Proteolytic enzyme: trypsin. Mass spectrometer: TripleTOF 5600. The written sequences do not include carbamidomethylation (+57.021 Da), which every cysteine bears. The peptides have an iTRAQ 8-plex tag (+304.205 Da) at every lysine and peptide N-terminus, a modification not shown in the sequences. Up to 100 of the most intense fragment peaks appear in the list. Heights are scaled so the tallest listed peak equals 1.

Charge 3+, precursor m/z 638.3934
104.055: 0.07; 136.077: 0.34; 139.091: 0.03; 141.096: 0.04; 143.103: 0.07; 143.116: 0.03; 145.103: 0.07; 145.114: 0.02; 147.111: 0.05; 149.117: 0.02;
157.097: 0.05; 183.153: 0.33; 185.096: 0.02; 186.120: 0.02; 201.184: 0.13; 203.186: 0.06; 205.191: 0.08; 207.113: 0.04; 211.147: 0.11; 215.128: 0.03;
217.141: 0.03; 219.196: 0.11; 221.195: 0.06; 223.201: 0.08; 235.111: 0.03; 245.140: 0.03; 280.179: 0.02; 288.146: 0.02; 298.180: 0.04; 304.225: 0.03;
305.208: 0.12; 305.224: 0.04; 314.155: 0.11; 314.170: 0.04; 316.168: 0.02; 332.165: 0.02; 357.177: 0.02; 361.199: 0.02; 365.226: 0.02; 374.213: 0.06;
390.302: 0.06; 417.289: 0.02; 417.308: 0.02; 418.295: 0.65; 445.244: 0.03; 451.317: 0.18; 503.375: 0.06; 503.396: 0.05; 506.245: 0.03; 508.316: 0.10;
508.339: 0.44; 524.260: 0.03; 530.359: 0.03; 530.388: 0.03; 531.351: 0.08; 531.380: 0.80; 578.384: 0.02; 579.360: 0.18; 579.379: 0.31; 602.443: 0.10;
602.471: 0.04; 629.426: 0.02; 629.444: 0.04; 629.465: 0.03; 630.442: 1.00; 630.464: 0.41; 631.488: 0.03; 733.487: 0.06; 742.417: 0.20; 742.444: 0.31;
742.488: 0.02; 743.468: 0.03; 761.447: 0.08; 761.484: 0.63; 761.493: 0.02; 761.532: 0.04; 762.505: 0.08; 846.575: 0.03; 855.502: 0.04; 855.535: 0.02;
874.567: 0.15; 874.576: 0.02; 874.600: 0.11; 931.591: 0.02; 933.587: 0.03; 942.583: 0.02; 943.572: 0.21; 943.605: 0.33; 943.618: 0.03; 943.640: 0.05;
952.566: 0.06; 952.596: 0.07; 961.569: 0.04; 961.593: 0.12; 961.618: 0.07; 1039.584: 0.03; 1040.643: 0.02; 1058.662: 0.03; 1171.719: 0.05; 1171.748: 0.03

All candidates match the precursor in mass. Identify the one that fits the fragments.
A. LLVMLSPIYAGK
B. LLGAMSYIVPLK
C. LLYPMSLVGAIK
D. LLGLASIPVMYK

Selected: A, LLVMLSPIYAGK. Match counts for b and y ions: 14 for A, 3 for B, 3 for C and 3 for D.

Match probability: 99%
Fragment assignments:
M immonium 104.055
Y immonium 136.077
internal MLS-H2O 314.155
internal MLS 332.165
a1 390.302
b1 418.295
internal PIYA 445.244
y1 451.317
a2 503.396
y2 508.339
b2 531.380
y3 579.379
a3 602.443
b3 630.442
y4 742.444
b4-H2O 743.468
b4 761.493
a5 846.575
y5 855.535
b5 874.576
b6-H2O 943.605
y6 952.566
b6 961.618
b7-H2O 1040.643
b7 1058.662
b8 1171.748